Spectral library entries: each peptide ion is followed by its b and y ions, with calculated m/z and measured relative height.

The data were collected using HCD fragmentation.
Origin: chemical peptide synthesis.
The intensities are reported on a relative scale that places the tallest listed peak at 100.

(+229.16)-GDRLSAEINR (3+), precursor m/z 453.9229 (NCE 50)
175.119 100 <y1>
279.664 24 <b3 2+>
287.192 22 <b1>
289.162 18 <y2>
336.206 5 <b4 2+>
379.722 14 <b5 2+>
402.219 62 <b2>
415.240 5 <b6 2+>
479.761 9 <b7 2+>
531.289 12 <y4>
558.320 4 <b3>
602.326 14 <y5>
689.358 22 <y6>
758.436 3 <b5>
802.442 9 <y7>
829.473 1 <b6>
958.516 1 <b7>

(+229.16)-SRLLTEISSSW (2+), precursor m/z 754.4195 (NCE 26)
205.097 26 <y1>
292.129 33 <y2>
379.161 5 <y3>
400.763 2 <b5 2+>
465.285 26 <b6 2+>
466.193 7 <y4>
473.303 2 <b2>
521.827 22 <b7 2+>
565.343 27 <b8 2+>
579.277 3 <y5>
586.387 4 <b3>
608.859 43 <b9 2+>
652.375 100 <b10 2+>
699.471 6 <b4>
708.320 2 <y6>
800.519 4 <b5>
809.368 1 <y7>
929.562 13 <b6>
1042.646 21 <b7>
1129.678 15 <b8>
1216.710 17 <b9>
1303.742 15 <b10>

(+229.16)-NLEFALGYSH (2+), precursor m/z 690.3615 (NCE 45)
156.077 100 <y1>
243.109 30 <y2>
344.213 38 <b1>
406.172 1 <y3>
457.297 22 <b2>
463.194 2 <y4>
586.340 64 <b3>
733.408 36 <b4>
804.445 24 <b5>
917.529 4 <b6>
974.551 4 <b7>

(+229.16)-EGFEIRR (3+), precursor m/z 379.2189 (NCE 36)
166.114 5 <y2 2+>
175.119 96 <y1>
222.656 100 <y3 2+>
287.177 2 <y4 2+>
331.220 19 <y2>
359.213 37 <b1>
360.711 4 <y5 2+>
389.222 32 <y6 2+>
416.234 98 <b2>
444.304 5 <y3>
563.303 45 <b3>
573.347 2 <y4>
692.345 33 <b4>
777.437 6 <y6>
805.429 4 <b5>

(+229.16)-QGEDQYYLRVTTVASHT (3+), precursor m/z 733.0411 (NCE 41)
120.066 7 <y1>
129.066 5 <y2 2+>
257.124 55 <y2>
344.156 12 <y3>
358.229 48 <b1>
415.250 16 <b2>
544.293 35 <b3>
659.320 100 <b4>
691.849 24 <b9 2+>
741.383 11 <b10 2+>
769.902 6 <y13 2+>
787.378 57 <b5>
791.907 22 <b11 2+>
842.431 58 <b12 2+>
891.965 48 <b13 2+>
927.483 34 <b14 2+>
950.442 53 <b6>
970.999 16 <b15 2+>
971.527 11 <y9>
1113.505 20 <b7>
1226.589 10 <b8>

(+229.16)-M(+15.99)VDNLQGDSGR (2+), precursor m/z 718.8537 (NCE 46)
175.119 35 <y1>
232.140 9 <y2>
319.172 100 <y3>
377.206 6 <b1>
434.199 4 <y4>
491.221 7 <y5>
591.301 2 <b3>
619.279 5 <y6>
705.344 5 <b4>
732.363 6 <y7>
846.406 33 <y8>
961.433 7 <y9>
1060.502 6 <y10>

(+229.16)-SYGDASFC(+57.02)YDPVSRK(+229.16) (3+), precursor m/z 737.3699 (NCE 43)
310.208 3 <y3 2+>
317.202 30 <b1>
359.742 2 <y4 2+>
376.276 41 <y1>
408.269 100 <y5 2+>
480.266 10 <b2>
532.377 2 <y2>
537.287 9 <b3>
619.409 2 <y3>
652.314 54 <b4>
723.351 15 <b5>
810.383 16 <b6>
815.530 21 <y5>
957.452 3 <b7>
1117.482 1 <b8>
1395.572 1 <b10>

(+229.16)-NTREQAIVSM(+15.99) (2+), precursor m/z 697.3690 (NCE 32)
166.053 22 <y1>
253.085 32 <y2>
344.213 5 <b1>
352.154 7 <y3>
429.735 8 <b5 2+>
465.254 26 <b6 2+>
521.796 81 <b7 2+>
571.330 100 <b8 2+>
601.362 12 <b3>
614.846 56 <b9 2+>
730.405 3 <b4>
858.463 4 <b5>
929.500 15 <b6>
1042.584 34 <b7>
1141.653 31 <b8>
1228.685 8 <b9>

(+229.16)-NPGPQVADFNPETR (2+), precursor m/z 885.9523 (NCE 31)
175.119 6 <y1>
276.167 16 <y2>
344.213 71 <b1>
441.266 4 <b2>
498.287 12 <b3>
502.262 11 <y4>
616.305 4 <y5>
637.312 6 <y11 2+>
714.349 41 <y13 2+>
723.399 7 <b5>
763.373 55 <y6>
822.467 8 <b6>
878.400 9 <y7>
893.504 6 <b7>
949.437 21 <y8>
1008.531 33 <b8>
1048.506 11 <y9>
1155.600 6 <b9>
1176.564 2 <y10>
1269.642 17 <b10>
1273.617 20 <y11>
1330.639 13 <y12>
1427.691 100 <y13>
1495.738 8 <b12>
1596.786 4 <b13>

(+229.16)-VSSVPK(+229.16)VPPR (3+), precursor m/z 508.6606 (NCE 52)
175.119 98 <y1>
272.172 22 <y2>
329.239 45 <b1>
369.224 68 <y3>
416.271 48 <b2>
461.805 7 <y6 2+>
468.293 15 <y4>
503.303 100 <b3>
528.845 35 <b6 2+>
602.371 49 <b4>
699.424 4 <b5>
922.604 10 <y6>

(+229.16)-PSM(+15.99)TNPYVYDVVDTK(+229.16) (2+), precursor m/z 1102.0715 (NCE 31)
376.276 20 <y1>
414.255 8 <b2>
477.323 100 <y2>
561.290 5 <b3>
592.350 26 <y3>
662.338 6 <b4>
691.419 12 <y4>
776.381 27 <b5>
790.487 26 <y5>
905.514 11 <y6>
1036.497 6 <b7>
1068.578 20 <y7>
1135.566 9 <b8>
1167.646 5 <y8>
1413.656 7 <b10>
1427.762 12 <y10>
1541.805 3 <y11>
1726.820 2 <b13>

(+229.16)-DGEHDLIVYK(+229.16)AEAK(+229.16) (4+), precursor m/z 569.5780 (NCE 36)
334.664 17 <b4 2+>
345.197 4 <b1>
376.276 8 <y1>
392.177 100 <b5 2+>
447.313 7 <y2>
448.719 28 <b6 2+>
502.829 9 <y5 2+>
505.261 6 <b7 2+>
531.261 16 <b3>
576.355 3 <y3>
584.361 32 <y6 2+>
633.895 51 <y7 2+>
647.393 8 <y4>
668.320 2 <b4>
690.437 28 <y8 2+>
746.979 11 <y9 2+>
783.347 5 <b5>
804.492 8 <y10 2+>
896.431 2 <b6>